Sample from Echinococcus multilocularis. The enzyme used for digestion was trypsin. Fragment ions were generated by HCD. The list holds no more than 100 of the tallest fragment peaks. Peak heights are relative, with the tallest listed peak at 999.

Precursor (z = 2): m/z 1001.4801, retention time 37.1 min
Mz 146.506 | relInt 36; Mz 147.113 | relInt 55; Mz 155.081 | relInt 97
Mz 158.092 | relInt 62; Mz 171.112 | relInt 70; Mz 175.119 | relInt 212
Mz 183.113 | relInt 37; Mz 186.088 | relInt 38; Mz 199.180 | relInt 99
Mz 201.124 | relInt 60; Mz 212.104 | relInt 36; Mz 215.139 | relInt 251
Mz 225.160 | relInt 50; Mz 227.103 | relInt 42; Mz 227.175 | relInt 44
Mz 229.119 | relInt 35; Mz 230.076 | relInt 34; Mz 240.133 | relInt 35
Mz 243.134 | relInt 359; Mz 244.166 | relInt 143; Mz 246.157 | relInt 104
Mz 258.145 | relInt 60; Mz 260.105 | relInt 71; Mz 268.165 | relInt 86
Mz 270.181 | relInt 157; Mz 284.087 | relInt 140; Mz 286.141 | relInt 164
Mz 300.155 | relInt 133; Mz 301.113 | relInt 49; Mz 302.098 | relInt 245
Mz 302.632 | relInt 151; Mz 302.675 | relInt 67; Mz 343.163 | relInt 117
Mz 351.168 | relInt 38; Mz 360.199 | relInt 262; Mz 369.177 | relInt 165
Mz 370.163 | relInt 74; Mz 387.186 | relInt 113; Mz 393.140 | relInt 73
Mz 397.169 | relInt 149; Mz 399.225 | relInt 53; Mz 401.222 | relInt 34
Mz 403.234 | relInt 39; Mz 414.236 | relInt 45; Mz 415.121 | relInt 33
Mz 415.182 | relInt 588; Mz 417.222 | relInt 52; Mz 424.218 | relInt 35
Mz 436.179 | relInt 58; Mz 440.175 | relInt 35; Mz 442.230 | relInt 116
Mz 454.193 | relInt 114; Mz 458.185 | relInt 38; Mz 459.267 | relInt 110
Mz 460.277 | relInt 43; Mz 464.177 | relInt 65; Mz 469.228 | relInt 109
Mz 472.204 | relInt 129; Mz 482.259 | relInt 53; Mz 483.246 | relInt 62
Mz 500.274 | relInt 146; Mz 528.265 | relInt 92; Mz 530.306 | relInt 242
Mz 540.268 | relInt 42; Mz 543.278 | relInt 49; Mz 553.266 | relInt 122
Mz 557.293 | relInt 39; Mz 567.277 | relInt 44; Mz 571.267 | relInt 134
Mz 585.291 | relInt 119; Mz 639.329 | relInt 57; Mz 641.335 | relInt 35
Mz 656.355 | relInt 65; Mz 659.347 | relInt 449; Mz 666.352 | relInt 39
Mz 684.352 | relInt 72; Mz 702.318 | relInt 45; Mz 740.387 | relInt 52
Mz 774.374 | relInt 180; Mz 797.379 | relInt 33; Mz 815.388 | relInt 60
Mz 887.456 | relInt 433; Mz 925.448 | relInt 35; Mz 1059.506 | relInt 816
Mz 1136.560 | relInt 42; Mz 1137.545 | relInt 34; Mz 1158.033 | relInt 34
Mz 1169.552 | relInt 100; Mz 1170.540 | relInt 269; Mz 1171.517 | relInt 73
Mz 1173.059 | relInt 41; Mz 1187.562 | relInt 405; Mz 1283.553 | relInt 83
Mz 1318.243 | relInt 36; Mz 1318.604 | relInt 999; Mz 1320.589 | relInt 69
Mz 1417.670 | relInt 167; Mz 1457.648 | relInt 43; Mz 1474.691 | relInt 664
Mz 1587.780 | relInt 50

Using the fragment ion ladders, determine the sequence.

Precursor m/z 1001.4801 at 2+ works out to 2000.946 Da neutral mass.

The y series is read from the C-terminus and starts from water plus a proton (19.018):
y1 175.119: +156.101 = R
y2 246.157: +71.038 = A
y3 360.199: +114.042 = N
y4 459.267: +99.068 = V
y5 530.306: +71.039 = A
y6 659.347: +129.041 = E
y7 774.374: +115.027 = D
y8 887.456: +113.082 = L/I
y10 1059.506: +172.050 = a gap that may be D + G (this step gives no order)
y11 1187.562: +128.056 = Q
y12 1318.604: +131.042 = M
y13 1417.670: +99.066 = V
y14 1474.691: +57.021 = G
y15 1587.780: +113.089 = L/I
Going from the last y ion to the whole peptide (MH+): 414.17 = an unassigned stretch

Reading the b ions from the N-terminus, with a proton (1.007) as the start:
b2 243.134: +242.127 = a gap that may be E + L/I, or K + N (this step gives no order)
b3 300.155: +57.021 = G
b4 415.182: +115.027 = D
b5 528.265: +113.083 = L/I
b6 585.291: +57.026 = G
b7 684.352: +99.061 = V
b8 815.388: +131.036 = M

Combined: [242.127 Da]GDLGVMQ[172.050 Da]LDEAVNAR. These steps give only the mass of each gap. Read L as L or I.

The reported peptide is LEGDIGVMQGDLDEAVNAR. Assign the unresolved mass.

- LE: calculated 242.127, observed 242.127
- GD: calculated 172.048, observed 172.050
Whole peptide: calculated 2000.947 Da, measured 2000.946.

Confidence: 99%
Peaks accounted for: 158.092 (y1-NH3), 171.112 (int IG), 175.119 (y1), 186.088 (int QG), 201.124 (int DI-CO), 215.139 (a2), 229.119 (int DI), 243.134 (b2), 246.157 (y2), 260.105 (int MQ), 270.181 (int IGV), 284.087 (int EGD-H2O), 286.141 (int GDI), 300.155 (b3), 301.113 (int QGD), 302.098 (int EGD), 343.163 (int GDIG), 360.199 (y3), 387.186 (a4), 397.169 (b4-H2O), 401.222 (int IGVM), 415.182 (b4), 459.267 (y4), 500.274 (a5), 528.265 (b5), 530.306 (y5), 557.293 (a6), 567.277 (b6-H2O), 585.291 (b6), 641.335 (y6-H2O), 659.347 (y6), 666.352 (b7-H2O), 684.352 (b7), 774.374 (y7), 797.379 (b8-H2O), 815.388 (b8), 887.456 (y8), 925.448 (b9-H2O), 1059.506 (y10), 1169.552 (y11-H2O), 1170.540 (y11-NH3), 1187.562 (y11), 1318.604 (y12), 1417.670 (y13), 1474.691 (y14), 1587.780 (y15)